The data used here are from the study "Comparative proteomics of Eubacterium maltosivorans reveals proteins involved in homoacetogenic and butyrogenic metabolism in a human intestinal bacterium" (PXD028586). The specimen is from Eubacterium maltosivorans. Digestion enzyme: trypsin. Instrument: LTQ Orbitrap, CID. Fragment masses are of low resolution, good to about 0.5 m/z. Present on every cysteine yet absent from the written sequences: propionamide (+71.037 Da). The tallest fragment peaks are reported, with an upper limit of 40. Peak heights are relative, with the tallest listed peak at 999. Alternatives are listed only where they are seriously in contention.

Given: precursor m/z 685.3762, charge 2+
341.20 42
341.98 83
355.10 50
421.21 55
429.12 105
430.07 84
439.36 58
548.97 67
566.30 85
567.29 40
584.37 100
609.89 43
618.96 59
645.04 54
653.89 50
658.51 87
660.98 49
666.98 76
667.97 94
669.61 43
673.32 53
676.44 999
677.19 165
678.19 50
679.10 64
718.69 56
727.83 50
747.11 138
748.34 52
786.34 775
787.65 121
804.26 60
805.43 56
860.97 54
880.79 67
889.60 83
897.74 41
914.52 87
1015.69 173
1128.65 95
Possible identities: {"QILTQPENSAIR": 0.90}
Mods: none; Elemental formula: C58H100N18O20; Explained intensity: 53%; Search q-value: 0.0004; Protein match: ATP-dependent protease ATPase subunit HslU (CPZ25_004790, A0A2A5TG64); Position in protein: 372-383; Measured neutral mass: 1368.738 Da; Order taken from the database: Q1-I2, P6-R12
Ions assigned: [(341.20, "y3-H2O+"), (439.36, "b4-NH3+"), (566.30, "b5-H2O+"), (584.37, "b5+"), (676.44, "precursor-H2O++"), (786.34, "y7+"), (914.52, "y8+"), (1015.69, "y9+"), (1128.65, "y10+")]